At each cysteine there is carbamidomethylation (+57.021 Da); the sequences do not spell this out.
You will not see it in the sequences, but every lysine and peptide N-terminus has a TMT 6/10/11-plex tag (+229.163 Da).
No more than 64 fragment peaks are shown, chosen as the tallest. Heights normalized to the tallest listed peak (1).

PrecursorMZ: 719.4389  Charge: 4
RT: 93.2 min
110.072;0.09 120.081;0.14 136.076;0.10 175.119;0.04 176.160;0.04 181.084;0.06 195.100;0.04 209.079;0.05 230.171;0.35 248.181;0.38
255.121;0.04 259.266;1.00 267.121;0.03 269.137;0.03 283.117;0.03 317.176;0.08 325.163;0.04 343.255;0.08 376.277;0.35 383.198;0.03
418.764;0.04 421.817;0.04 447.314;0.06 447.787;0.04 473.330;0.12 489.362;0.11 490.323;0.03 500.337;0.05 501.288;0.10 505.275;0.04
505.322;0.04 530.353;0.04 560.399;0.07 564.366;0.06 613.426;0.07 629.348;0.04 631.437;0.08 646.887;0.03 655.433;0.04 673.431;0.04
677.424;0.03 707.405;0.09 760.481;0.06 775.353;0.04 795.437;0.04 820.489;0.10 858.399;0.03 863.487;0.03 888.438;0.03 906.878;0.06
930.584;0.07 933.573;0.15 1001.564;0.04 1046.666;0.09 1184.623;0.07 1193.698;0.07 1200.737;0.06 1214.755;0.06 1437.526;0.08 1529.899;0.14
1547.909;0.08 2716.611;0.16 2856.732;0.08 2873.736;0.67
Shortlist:
* KIGIEQSLSDVEAALKEK	90%
PTMs: only the fixed ones; Mass error: +0.6 ppm; Share of listed intensity explained: 18%; Backbone bonds with an ion: 7 of 17; From protein: UPF0180 protein YkuS (ykuS, O34783); Location: 4-21; Protein's organism: Bacillus subtilis
Explained peaks:
  230.17 tag ion
  376.28 y1
  500.34 b5^2
  505.32 y2
  564.37 b6^2
  673.43 y8^2
  1214.76 b7
  1529.90 b10
  1547.91 y10

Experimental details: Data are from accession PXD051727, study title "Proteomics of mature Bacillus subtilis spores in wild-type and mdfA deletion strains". The sample derives from Bacillus subtilis PY79. Cleavage enzyme: trypsin. Instrument for these spectra: Orbitrap Fusion.